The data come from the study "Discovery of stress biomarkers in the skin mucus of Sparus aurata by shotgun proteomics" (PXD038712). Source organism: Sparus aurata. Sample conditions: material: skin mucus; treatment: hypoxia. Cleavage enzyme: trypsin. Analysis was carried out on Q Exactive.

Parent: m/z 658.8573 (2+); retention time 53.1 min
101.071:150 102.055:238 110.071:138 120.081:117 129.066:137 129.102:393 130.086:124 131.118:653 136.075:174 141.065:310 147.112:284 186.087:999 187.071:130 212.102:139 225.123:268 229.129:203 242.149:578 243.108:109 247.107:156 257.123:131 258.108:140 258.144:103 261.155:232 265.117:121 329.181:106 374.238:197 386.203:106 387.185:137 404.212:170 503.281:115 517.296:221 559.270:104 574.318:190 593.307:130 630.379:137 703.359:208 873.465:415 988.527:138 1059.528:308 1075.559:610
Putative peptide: LQSTEQLLQEK
Confidence: 99%
Modified residues: none
Molecular formula: C56H97N15O21
Calculated mass: 1315.6983 Da
Mass error: +1.3 ppm
Bonds covered: 7 of 10
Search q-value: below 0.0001
From protein: Golgin B1 (golgb1, A0A671VXN4)
Organism: Sparus aurata
Measured neutral mass: 1315.700 Da
Residues whose order the peaks leave open: L1-Q2, T4-E5, Q9-E10
Labelled peaks:
101.071 150 imm Q
102.055 238 imm E
110.071 138 none
120.081 117 none
129.066 137 none
129.102 393 y1-H2O
130.086 124 y1-NH3
131.118 653 none
136.075 174 none
141.065 310 none
147.112 284 y1
186.087 999 none
187.071 130 none
212.102 139 none
225.123 268 b2-NH3
229.129 203 none
242.149 578 b2
243.108 109 none
247.107 156 none
257.123 131 none
258.108 140 none
258.144 103 y2-H2O
261.155 232 none
265.117 121 none
329.181 106 b3
374.238 197 none
386.203 106 y3-H2O
387.185 137 y3-NH3
404.212 170 y3
503.281 115 none
517.296 221 y4
559.270 104 b5
574.318 190 none
593.307 130 y10-H2O²⁺
630.379 137 y5
703.359 208 none
873.465 415 none
988.527 138 y8
1059.528 308 none
1075.559 610 y9
Probably co-isolated: GGAAGEGLEAELNK (2+), giving b3 186.087, b4 257.123, y2 261.155, y3 374.238, y4 503.281, y5 574.318, y6 703.359, y8 873.465, y10 1059.528